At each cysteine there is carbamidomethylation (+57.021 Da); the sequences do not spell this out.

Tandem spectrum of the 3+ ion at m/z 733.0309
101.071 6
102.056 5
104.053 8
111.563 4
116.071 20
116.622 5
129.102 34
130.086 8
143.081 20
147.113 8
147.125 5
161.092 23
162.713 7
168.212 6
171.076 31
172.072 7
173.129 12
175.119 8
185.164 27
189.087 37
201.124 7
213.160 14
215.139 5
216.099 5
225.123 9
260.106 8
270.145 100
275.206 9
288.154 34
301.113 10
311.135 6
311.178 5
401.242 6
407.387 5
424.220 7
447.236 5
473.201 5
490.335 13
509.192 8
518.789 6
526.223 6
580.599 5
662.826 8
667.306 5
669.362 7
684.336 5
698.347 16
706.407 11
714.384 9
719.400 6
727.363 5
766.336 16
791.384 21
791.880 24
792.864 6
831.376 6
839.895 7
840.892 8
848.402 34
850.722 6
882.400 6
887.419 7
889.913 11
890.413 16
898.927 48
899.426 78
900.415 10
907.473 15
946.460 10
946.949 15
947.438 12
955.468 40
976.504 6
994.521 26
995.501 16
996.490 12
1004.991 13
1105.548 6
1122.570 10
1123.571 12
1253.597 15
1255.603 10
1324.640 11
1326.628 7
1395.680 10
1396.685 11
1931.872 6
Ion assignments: 147.113 is y1, 275.206 is y2, 490.335 is y4, 706.407 is y6, 907.473 is y8, 994.521 is y9, 1122.570 is y10, 1253.597 is y11, 1324.640 is y12, 662.826 is y12++, 1395.680 is y13, 698.347 is y13++, 791.384 is y15++, 848.402 is y16++, 898.927 is y17++, 955.468 is y18++, 1004.991 is y19++, 189.087 is b2, 288.154 is b3, 401.242 is b4, 129.102 is y1-H2O, 130.086 is y1-NH3, 976.504 is y9-H2O, 1105.548 is y10-NH3, 839.895 is y16-NH3++, 889.913 is y17-H2O++, 890.413 is y17-NH3++, 946.460 is y18-H2O++, 946.949 is y18-NH3++, 996.490 is y19-NH3++, 171.076 is b2-H2O, 270.145 is b3-H2O, 161.092 is a2, 727.363 is precursor-NH3+++, 143.081 is internal AA, 172.072 is internal NG, 173.129 is internal TV-CO, 185.164 is internal VL-CO, 201.124 is internal TV, 213.160 is internal VL, 215.139 is internal LT, 216.099 is internal TN, 260.106 is internal MQ, 301.113 is internal NGE, 101.071 is Q immonium, 102.056 is E immonium, 104.053 is M immonium, 791.880 is y15++ isotope, 899.426 is y17++ isotope, 1123.571 is y10 isotope, 1396.685 is y13 isotope
Top hit: STVLTNGEAAMQSSNSESKKK (0.99)
Mass error: +0.7 ppm
Order not fixed by the main ion series: S1-T2, G7-E8, S14-N15, S16-E17, S18-K19

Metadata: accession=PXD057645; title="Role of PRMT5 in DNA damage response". Organism of origin: Homo sapiens. Proteins were cut into peptides with trypsin. MS instrument: Orbitrap Exploris 240 | fragmentation: HCD.